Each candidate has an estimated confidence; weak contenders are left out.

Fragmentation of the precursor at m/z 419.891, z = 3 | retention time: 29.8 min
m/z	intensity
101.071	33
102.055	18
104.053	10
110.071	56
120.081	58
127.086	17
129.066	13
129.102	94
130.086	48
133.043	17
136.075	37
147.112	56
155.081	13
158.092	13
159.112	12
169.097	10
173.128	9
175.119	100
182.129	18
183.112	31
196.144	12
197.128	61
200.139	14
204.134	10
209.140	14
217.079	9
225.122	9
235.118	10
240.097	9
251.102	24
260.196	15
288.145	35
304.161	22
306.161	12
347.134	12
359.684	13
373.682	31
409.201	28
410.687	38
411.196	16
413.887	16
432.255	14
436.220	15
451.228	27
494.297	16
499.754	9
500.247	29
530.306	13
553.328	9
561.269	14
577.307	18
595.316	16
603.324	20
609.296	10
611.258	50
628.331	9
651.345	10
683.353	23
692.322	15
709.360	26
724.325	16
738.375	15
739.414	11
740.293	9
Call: QLQQEHAYLK
Match probability: 0.90
Other contenders: none
Modified residues: none | Molecular formula: C56H88N16O17 | Intensity explained: 35% | Backbone bonds with an ion: 3 of 9 | Source protein: Misshapen-like kinase 1 (Mink1, Q9JM52) | Protein positions: 468-477 | Measured neutral mass: 1256.651 Da
Identified fragments:
101.071	33	a1
102.055	18	immonium E
104.053	10	?
110.071	56	immonium H
120.081	58	?
127.086	17	?
129.066	13	?
129.102	94	y1-18
130.086	48	y1-17
133.043	17	?
136.075	37	immonium Y
147.112	56	y1
155.081	13	?
158.092	13	?
159.112	12	?
169.097	10	?
173.128	9	?
175.119	100	?
182.129	18	?
183.112	31	?
196.144	12	?
197.128	61	?
200.139	14	?
204.134	10	?
209.140	14	?
217.079	9	?
225.122	9	b2-17
235.118	10	?
240.097	9	?
251.102	24	?
260.196	15	y2
288.145	35	?
304.161	22	?
306.161	12	?
347.134	12	?
359.684	13	?
373.682	31	b6-18^2
409.201	28	b7-18^2
410.687	38	?
411.196	16	?
413.887	16	p-18^3
432.255	14	?
436.220	15	y7-17^2
451.228	27	?
494.297	16	y4
499.754	9	y8-18^2
500.247	29	y8-17^2
530.306	13	?
553.328	9	?
561.269	14	?
577.307	18	?
595.316	16	?
603.324	20	?
609.296	10	b5-18
611.258	50	?
628.331	9	?
651.345	10	?
683.353	23	?
692.322	15	?
709.360	26	?
724.325	16	?
738.375	15	?
739.414	11	?
740.293	9	?

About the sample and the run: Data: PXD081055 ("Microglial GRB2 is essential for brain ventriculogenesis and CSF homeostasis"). Organism: Mus musculus. The enzyme used for digestion was trypsin. Peptides were fragmented with HCD and the spectra were recorded on Q Exactive Plus.